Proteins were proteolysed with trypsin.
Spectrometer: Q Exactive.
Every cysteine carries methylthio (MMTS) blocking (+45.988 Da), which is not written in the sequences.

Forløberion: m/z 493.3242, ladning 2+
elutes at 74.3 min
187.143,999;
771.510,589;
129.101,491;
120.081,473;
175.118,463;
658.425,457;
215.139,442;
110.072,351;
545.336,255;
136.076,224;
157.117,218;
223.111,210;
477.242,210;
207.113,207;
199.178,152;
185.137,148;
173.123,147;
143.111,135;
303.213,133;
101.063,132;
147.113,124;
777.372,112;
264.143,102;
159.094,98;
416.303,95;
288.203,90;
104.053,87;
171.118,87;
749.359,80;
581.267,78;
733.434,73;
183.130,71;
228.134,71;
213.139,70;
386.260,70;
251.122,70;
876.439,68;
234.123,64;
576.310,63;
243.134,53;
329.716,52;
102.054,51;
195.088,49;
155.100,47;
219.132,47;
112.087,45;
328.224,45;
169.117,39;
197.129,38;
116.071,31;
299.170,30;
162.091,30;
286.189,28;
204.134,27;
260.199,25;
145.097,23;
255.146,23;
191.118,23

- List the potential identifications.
  TLLLEKLR (very strong)

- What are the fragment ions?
  187.14: a(2) | 771.51: y(6) | 175.12: y(1) | 658.43: y(5) | 215.14: b(2) | 545.34: y(4) | 416.30: y(3) | 288.20: y(2) | 386.26: y(6)++ | 243.13: int(LE) | 329.72: y(5)++ | 102.05: imm(E) | 112.09: imm(R-NH3) | 328.22: b(3) | 197.13: b(2)-H2O